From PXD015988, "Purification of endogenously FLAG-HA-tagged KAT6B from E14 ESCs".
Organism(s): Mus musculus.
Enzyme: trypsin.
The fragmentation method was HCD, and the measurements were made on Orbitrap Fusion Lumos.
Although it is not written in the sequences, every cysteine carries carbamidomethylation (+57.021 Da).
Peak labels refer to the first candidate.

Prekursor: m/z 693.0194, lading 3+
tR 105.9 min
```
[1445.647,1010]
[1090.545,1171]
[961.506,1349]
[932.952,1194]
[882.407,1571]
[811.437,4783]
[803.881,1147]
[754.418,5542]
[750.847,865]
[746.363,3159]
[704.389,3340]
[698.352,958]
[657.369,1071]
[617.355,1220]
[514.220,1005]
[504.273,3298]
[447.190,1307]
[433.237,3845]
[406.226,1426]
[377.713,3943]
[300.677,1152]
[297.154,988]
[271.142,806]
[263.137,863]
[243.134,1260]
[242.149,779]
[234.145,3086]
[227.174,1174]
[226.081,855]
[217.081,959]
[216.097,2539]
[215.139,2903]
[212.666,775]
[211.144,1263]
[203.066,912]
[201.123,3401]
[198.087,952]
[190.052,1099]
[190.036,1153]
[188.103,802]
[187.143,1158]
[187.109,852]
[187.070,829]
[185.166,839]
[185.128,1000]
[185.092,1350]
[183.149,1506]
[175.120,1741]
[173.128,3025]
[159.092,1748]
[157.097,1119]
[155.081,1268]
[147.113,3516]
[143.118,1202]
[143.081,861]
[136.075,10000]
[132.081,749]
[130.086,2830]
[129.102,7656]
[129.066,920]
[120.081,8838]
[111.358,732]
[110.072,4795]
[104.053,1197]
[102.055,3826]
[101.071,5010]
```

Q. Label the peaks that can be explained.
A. Q immonium at 101.07, E immonium at 102.06, M immonium at 104.05, y1-H2O at 129.10, y1-NH3 at 130.09, y1 at 147.11, b2 at 187.11, y2 at 234.15, b3-H2O at 297.15, y4 at 433.24, y5 at 504.27, y6 at 617.36, y7 at 704.39, y9 at 961.51, y10 at 1090.55

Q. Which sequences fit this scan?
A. VSQISDMILEEQSLAAQSK
ID confidence: 99%

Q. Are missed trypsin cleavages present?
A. No, none.

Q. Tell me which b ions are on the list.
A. b2.

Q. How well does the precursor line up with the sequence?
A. Computed m/z 693.0209, giving -2.2 ppm error.

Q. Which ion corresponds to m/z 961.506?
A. The peak at m/z 961.506 is the ion y9, which here means the last 9 residues (EQSLAAQSK), charge 1+.